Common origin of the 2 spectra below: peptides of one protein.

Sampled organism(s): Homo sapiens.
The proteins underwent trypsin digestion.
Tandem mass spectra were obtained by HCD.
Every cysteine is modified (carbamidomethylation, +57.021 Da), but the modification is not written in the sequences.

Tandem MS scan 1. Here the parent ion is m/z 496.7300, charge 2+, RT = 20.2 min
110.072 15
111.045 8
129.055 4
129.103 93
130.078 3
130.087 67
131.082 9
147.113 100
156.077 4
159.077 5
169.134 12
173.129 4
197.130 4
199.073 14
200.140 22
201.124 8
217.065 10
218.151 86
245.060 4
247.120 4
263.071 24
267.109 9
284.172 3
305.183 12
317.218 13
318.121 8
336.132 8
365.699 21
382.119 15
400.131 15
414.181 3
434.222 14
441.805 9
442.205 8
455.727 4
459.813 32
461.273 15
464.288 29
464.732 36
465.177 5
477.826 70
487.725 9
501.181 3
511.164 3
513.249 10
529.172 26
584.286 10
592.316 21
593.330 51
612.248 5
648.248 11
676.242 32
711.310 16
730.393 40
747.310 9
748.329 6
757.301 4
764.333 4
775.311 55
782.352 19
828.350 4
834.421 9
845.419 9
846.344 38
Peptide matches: {"M[Oxidation]DHEFVAK": "99%"}
Ions assigned: 147.113 [y_1], 218.151 [y_2], 317.218 [y_3], 464.288 [y_4], 593.330 [y_5], 730.393 [y_6], 365.699 [y_6++], 845.419 [y_7], 263.071 [b_2], 400.131 [b_3], 529.172 [b_4], 676.242 [b_5], 775.311 [b_6], 846.344 [b_7], 129.103 [y_1-H2O], 130.087 [y_1-NH3], 200.140 [y_2-H2O], 201.124 [y_2-NH3], 199.073 [b_2-CH4SO], 245.060 [b_2-H2O], 336.132 [b_3-CH4SO], 382.119 [b_3-H2O], 465.177 [b_4-CH4SO], 511.164 [b_4-H2O], 711.310 [b_6-CH4SO], 757.301 [b_6-H2O], 782.352 [b_7-CH4SO], 501.181 [a_4], 648.248 [a_5], 464.732 [prec-CH4SO++], 487.725 [prec-H2O++], 267.109 [int HE], 414.181 [int HEF], 513.249 [int HEFV], 110.072 [H immonium]

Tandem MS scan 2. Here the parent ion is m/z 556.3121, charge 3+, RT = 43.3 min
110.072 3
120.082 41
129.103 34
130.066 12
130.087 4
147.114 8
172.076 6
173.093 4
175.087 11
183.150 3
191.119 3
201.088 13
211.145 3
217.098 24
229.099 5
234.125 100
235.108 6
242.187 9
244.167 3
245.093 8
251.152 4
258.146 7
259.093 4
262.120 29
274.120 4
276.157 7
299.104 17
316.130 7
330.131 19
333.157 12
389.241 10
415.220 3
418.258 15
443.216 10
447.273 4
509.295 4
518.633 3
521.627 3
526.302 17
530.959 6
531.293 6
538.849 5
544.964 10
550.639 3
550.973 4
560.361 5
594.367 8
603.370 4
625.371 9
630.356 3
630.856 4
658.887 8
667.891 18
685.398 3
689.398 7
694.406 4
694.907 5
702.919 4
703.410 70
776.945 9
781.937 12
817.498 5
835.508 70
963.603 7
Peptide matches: {"NFAEQ[Deamidated]LKPLVHLEK": "99%"}
Ions assigned: 147.114 [y_1], 276.157 [y_2], 389.241 [y_3], 526.302 [y_4], 625.371 [y_5], 835.508 [y_7], 418.258 [y_7++], 963.603 [y_8], 538.849 [y_9++], 603.370 [y_10++], 667.891 [y_11++], 703.410 [y_12++], 776.945 [y_13++], 262.120 [b_2], 333.157 [b_3], 129.103 [y_1-H2O], 130.087 [y_1-NH3], 258.146 [y_2-H2O], 817.498 [y_7-H2O], 594.367 [y_10-H2O++], 658.887 [y_11-H2O++], 694.406 [y_12-H2O++], 245.093 [b_2-NH3], 316.130 [b_3-NH3], 234.125 [a_2], 550.639 [prec-NH3+++], 173.093 [int AE-CO], 183.150 [int PL-CO], 201.088 [int AE], 211.145 [int PL], 242.187 [int LK], 251.152 [int HL], 259.093 [int EQ[Deamidated]], 330.131 [int AEQ[Deamidated]], 443.216 [int AEQ[Deamidated]L], 447.273 [int PLVH], 560.361 [int PLVHL], 689.398 [int PLVHLE], 110.072 [H immonium], 120.082 [F immonium], 550.973 [prec-NH3+++ isotope], 694.907 [y_12-H2O++ isotope]

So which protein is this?
Mediator of RNA polymerase II transcription subunit 18 (MED18, Q9BUE0).

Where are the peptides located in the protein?
MDHEFVAK (125-132), NFAEQLKPLVHLEK (188-201).

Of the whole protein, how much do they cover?
Sequence coverage: 22/208 residues, 11%.